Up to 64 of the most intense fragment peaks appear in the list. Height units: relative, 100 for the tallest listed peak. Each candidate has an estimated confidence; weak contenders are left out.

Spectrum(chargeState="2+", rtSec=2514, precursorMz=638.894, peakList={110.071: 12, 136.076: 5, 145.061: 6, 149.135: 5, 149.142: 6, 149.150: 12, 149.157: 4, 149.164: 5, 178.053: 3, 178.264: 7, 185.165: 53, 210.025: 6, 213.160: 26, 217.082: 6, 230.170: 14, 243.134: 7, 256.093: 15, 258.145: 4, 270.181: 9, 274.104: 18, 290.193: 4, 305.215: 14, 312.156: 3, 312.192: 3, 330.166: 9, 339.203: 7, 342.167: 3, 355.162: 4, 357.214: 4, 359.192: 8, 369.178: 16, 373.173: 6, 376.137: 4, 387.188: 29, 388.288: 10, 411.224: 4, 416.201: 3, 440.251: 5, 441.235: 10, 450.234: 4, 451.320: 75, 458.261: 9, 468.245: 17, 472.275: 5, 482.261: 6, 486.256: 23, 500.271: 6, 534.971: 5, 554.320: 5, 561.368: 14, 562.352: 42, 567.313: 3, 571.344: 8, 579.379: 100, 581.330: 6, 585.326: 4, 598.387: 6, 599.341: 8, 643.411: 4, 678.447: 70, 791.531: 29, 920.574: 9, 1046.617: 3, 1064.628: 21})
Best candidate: VIGSELVQK(+304.21) (secure, 99%)
Formula: C51[13C]7H102N12[15N]2O17; Intensity explained: 76%; Backbone bonds with an ion: 7 of 8; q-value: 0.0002; Protein: 26S proteasome regulatory subunit 7 (Psmc2, P46471); Neutral mass: 1275.773 Da; Order not shown by the fragments: V1-I2
Fragment annotation: 145.061 [int GS], 185.165 [a(2)], 213.160 [b(2)], 217.082 [int SE], 243.134 [int EL], 256.093 [int GSE-H2O], 258.145 [int IGS], 270.181 [b(3)], 274.104 [int GSE], 305.215 [whole tag], 312.156 [int SEL-H2O], 330.166 [int SEL], 339.203 [b(4)-H2O], 357.214 [b(4)], 387.188 [int IGSE], 451.320 [y(1)], 458.261 [a(5)], 468.245 [b(5)-H2O], 486.256 [b(5)], 561.368 [y(2)-H2O], 562.352 [y(2)-NH3], 571.344 [a(6)], 579.379 [y(2)], 581.330 [b(6)-H2O], 599.341 [b(6)], 678.447 [y(3)], 791.531 [y(4)], 920.574 [y(5)], 1046.617 [y(7)-H2O], 1064.628 [y(7)]

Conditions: The sample derives from Mus musculus. Sample details: material: heart. enzyme=trypsin. MS instrument: Orbitrap Fusion Lumos | fragmentation: HCD.